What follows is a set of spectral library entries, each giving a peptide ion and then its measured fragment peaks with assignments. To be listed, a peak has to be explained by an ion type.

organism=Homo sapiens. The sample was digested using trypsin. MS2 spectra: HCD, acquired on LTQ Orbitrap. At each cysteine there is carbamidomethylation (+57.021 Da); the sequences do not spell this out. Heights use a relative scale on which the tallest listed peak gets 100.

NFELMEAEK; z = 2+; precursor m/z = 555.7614
120.081 | 100.0 [immonium F],
129.102 | 33.8 [y1-H2O],
130.087 | 13.4 [y1-NH3],
147.113 | 31.1 [y1],
234.123 | 48.9 [a2],
258.146 | 10.7 [y2-H2O],
262.120 | 14.5 [b2],
276.156 | 9.7 [y2],
332.127 | 8.0 [internal-MEA],
347.194 | 14.3 [y3],
390.206 | 7.6 [internal-FEL],
476.240 | 8.4 [y4],
607.281 | 20.2 [y5],
720.364 | 28.1 [y6],
831.391 | 10.1 [y7-H2O],
849.402 | 33.0 [y7]
P(correct): 0.99